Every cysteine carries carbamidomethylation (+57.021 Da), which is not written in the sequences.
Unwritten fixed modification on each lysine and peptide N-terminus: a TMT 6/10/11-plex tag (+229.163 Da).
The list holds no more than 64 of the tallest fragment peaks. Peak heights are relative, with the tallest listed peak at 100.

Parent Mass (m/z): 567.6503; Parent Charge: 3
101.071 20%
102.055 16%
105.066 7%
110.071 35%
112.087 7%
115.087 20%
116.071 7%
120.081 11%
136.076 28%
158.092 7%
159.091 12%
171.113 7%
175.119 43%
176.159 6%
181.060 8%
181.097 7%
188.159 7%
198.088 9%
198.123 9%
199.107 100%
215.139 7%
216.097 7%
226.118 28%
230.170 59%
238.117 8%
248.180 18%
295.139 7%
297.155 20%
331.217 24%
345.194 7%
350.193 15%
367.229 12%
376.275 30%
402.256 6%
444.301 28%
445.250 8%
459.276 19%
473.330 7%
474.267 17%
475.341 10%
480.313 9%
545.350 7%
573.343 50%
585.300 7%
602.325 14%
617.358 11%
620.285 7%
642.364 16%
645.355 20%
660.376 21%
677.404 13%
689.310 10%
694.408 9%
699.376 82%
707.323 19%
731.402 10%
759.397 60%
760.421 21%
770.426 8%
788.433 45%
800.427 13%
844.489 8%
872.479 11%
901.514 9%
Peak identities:
y(1)	175.119
y(4)	474.267
y(5)	602.325
y(6)	699.376
y(6)++	350.193
y(7)	800.427
b(1)	331.217
b(2)	444.301
b(3)	573.343
b(4)	660.376
b(5)	788.433
b(6)	901.514
y(1)-NH3	158.092
y(5)-NH3	585.300
b(4)-H2O	642.364
b(5)-H2O	770.426
a(3)	545.350
internal PQA	297.155
immonium Q	101.071
immonium E	102.055
immonium R-NH3	112.087
tag ion	230.170
Putative IDs:
1. TLESQLTPQAVER, 0.99
Mods: only the fixed ones | Monoisotopic mass: 1699.9308 Da | Bond coverage: 10 of 12 | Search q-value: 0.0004 | Precursor neutral mass: 1699.929 Da

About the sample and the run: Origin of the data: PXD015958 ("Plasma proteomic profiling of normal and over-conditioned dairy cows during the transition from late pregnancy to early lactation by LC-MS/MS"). The sample material stems from Bos taurus. Sample details: strain: Holstein; material: blood plasma. Cleaved with trypsin. Data were collected on Q Exactive Plus.